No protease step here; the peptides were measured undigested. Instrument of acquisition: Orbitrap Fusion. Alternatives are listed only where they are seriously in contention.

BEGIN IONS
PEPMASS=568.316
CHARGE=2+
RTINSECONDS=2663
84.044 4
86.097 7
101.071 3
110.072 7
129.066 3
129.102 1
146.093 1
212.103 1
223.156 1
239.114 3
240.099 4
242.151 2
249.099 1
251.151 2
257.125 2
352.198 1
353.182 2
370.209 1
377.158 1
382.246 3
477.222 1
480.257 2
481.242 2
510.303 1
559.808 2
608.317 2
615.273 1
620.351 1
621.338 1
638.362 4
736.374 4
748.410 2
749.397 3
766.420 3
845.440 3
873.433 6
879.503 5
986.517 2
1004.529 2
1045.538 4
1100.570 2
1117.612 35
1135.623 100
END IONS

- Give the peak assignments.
  84.044 → Q-NH3 immonium
86.097 → L/I immonium
101.071 → a1
110.072 → H immonium
239.114 → b2-H2O
240.099 → b2-NH3
257.125 → b2
352.198 → b3-H2O
353.182 → b3-NH3
370.209 → b3
382.246 → y3
480.257 → b4-H2O
481.242 → b4-NH3
510.303 → y4
608.317 → b5-H2O
621.338 → y5-NH3
638.362 → y5
736.374 → b6-H2O
749.397 → y6-NH3
766.420 → y6
873.433 → b7-H2O
879.503 → y7
986.517 → b8-H2O
1004.529 → b8
1135.623 → precursor

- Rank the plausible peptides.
  #1 QQLQQQHLL, 99%

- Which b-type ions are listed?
  b2, b3 and b8.

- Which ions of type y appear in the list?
  y3, y4, y5, y6 and y7.

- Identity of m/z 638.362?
  Identity of m/z 638.362: y5 - the last 5 residues (QQHLL), charge 1+.

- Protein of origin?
  Forkhead box protein P4 (FOXP4, Q8IVH2), residues 187 to 195 (not unique: other genes encoding it, 1).